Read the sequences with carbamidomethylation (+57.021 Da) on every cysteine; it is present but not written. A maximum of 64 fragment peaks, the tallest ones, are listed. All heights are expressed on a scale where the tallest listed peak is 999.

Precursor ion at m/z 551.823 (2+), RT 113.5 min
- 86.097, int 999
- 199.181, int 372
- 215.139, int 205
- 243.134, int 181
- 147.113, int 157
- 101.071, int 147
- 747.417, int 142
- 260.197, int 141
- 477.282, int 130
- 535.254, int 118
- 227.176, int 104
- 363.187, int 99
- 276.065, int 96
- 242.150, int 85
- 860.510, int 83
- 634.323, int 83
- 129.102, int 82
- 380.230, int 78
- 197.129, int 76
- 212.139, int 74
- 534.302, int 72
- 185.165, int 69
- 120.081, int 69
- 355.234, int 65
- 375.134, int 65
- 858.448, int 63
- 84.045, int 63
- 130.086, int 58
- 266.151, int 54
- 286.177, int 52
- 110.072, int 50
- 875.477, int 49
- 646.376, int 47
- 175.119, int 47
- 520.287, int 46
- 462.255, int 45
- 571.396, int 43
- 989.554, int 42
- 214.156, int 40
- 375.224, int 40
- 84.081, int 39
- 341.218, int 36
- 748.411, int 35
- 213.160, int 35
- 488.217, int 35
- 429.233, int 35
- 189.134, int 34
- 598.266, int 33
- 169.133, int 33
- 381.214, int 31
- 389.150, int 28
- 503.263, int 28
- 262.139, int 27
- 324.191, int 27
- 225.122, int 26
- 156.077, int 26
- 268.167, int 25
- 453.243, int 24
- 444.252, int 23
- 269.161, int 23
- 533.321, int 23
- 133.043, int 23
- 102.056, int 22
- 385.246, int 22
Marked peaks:
y1	147.113
y2	262.139
y3	363.187
y4	462.255
y6	646.376
y7	747.417
y8	860.510
y9	989.554
b2	243.134
y1-H2O	129.102
y1-NH3	130.086
b2-H2O	225.122
a2	215.139
internal LV-CO	185.165
internal LV	213.160
internal LTA-H2O	268.167
internal LTA	286.177
internal TALV	385.246
internal LVTD	429.233
imm(E-H2O)	84.045
imm(K-NH3)	84.081
imm(L/I)	86.097
imm(E)	102.056
Ranking:
1. IELTALVTDK (99%)
Chemical formula: C49H87N11O17 | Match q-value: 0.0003 | Protein match: Acyl-CoA dehydrogenase family member 9, mitochondrial (acdh-13, H2KYN3) | Location: 274-283 | Organism: Caenorhabditis elegans

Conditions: Organisms in this study: Caenorhabditis elegans and Homo sapiens. enzyme=trypsin. Which instrument and fragmentation? Q Exactive HF and HCD.